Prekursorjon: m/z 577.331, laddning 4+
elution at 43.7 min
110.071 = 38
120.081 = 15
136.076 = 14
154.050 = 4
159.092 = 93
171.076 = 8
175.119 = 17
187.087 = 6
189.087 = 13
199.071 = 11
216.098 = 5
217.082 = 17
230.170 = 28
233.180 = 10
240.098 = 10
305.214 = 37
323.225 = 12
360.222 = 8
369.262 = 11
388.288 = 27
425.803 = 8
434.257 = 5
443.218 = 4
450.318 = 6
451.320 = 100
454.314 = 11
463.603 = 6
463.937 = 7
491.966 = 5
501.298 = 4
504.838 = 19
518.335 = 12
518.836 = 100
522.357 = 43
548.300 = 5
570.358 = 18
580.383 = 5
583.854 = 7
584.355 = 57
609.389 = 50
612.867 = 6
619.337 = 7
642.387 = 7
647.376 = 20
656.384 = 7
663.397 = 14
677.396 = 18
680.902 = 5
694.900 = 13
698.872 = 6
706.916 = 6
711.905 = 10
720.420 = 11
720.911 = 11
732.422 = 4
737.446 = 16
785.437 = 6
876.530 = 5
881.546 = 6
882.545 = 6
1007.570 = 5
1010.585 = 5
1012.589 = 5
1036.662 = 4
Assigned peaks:
| m/z | ion |
|---|---|
| 451.320 | y1 |
| 522.357 | y2 |
| 609.389 | y3 |
| 737.446 | y4 |
| 369.262 | b1++ |
| 425.803 | b2++ |
| 454.314 | b3++ |
| 1036.662 | b4 |
| 518.836 | b4++ |
| 584.355 | b5++ |
| 677.396 | b6++ |
| 720.911 | b7++ |
| 785.437 | b8++ |
| 720.420 | y4-NH3 |
| 360.222 | y4-H2O++ |
| 711.905 | b7-H2O++ |
| 189.087 | internal SE-CO |
| 199.071 | internal SE-H2O |
| 216.098 | internal QS |
| 217.082 | internal SE |
| 159.092 | imm. W |
| 305.214 | tag ion |
Putative peptide: [TMTpro]-K[TMTpro]LGEMWSEQSAK[TMTpro] (confidence 99%)
Molecular formula: C84[13C]21H171N19[15N]6O29S | Monoisotopic mass: 2305.2922 Da | Backbone bonds with an ion: 11 of 11 | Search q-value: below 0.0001 | Observed mass: 2305.295 Da

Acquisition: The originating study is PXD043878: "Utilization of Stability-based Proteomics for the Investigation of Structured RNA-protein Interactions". The material is from Homo sapiens. Digest: trypsin. Data were collected with HCD fragmentation on Orbitrap Exploris 480.